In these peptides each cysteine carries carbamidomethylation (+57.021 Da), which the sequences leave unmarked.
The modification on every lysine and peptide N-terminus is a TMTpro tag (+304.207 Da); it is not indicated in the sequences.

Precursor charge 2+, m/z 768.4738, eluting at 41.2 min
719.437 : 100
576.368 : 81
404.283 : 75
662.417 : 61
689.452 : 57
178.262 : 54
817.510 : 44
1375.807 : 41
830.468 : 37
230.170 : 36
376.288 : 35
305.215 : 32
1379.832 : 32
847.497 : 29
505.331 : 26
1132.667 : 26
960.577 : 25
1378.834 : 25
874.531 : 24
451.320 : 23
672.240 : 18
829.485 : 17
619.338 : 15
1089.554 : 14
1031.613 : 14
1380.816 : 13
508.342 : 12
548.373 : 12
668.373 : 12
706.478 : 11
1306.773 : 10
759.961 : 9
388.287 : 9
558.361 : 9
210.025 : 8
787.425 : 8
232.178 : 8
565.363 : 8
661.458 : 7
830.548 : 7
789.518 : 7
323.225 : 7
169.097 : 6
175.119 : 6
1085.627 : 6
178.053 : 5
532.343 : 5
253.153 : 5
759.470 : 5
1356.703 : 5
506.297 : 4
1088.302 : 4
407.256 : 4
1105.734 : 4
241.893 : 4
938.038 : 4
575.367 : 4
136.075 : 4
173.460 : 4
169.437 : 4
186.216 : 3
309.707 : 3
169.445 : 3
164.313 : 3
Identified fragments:
451.320  y1 +K
508.342  y2 +G
565.363  y3 +G
662.417  y4 +P
719.437  y5 +G
847.497  y6 +Q
960.577  y7 +I
1031.613  y8 +A
1132.667  y9 +T
404.283  b1 +V
505.331  b2 +T
576.368  b3 +A
689.452  b4 +I
817.510  b5 +Q
874.531  b6 +G
1085.627  b9 +PGG
830.468  y6-NH3
558.361  b3-H2O
376.288  a1
548.373  a3
661.458  a4
789.518  a5
759.470  parent-H2O++
759.961  parent-NH3++
305.215  whole tag
First choice: VTAIQGPGGK
Chance of being right: 0.99
Competing matches: none found
Theoretical neutral mass: 1534.9328 Da; Intensity explained: 64%; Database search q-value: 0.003; Protein: Isocitrate dehydrogenase [NAD] subunit alpha, mitochondrial (Idh3a, Q9D6R2); Protein positions: 68-77; Species: Mus musculus; Measured neutral mass: 1534.933 Da; Residues whose order the peaks leave open: none

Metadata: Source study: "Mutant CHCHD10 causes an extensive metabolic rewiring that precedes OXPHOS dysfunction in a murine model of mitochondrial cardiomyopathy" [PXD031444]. Organism of origin: Mus musculus. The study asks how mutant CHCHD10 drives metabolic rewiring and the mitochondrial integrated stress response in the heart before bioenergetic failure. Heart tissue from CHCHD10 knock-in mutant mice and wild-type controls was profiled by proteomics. The protein sample was treated with trypsin for digestion. MS2 spectra: HCD, acquired on Orbitrap Fusion Lumos.